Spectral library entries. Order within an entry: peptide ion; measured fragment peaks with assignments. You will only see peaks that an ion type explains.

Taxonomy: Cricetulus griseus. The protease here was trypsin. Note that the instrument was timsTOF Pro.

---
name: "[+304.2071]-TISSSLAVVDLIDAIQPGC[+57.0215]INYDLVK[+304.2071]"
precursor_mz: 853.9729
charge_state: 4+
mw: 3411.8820
mass_to_charge: [190.07,215.10,218.06,315.11,406.27,441.27,451.32,457.23,519.34,550.39,606.38,663.47,665.41,675.40,693.42,733.39,741.90,752.45,762.43,778.50,780.45,865.53,875.51,893.52,936.57,941.56,964.56,1055.61,1063.64,1162.70,1277.73,1592.85]
relInt: [3,3,4,6,3,3,40,4,13,23,5,16,3,5,9,3,11,5,30,31,49,2,27,47,3,12,100,14,40,15,10,11]
ion: ["internal-GC[+57.0215]-CO","internal-VD","internal-GC[+57.0215]","internal-PGC[+57.0215]","b1","internal-VDLI","y1","internal-DLID","b2","y2","b3","y3","a4","b4-H2O","b4","y10-NH3²⁺","y10²⁺","a5","b5-H2O","y4","b5","a6","b6-H2O","b6","a7","y5","b7","y6","b8","b9","b10","y11-H2O"]
How sure: 99%

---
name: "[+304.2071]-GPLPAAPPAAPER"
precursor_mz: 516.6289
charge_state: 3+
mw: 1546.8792
mass_to_charge: [158.09,175.12,266.15,287.14,337.19,362.24,384.19,401.22,431.30,455.23,459.29,472.25,543.29,544.38,572.37,623.31,640.34,712.47,720.37,737.40,740.46,808.43,879.47]
relInt: [24,28,6,3,10,57,31,15,3,7,14,15,30,77,100,11,64,4,17,37,7,3,4]
ion: ["y1-NH3","y1","internal-APP","y2-NH3","internal-PAAP","b1","y3-NH3","y3","a2","y4-NH3","b2","y4","y5","a3","b3","y6-NH3","y6","a5","y7-NH3","y7","b5","y8","y9"]
How sure: 90%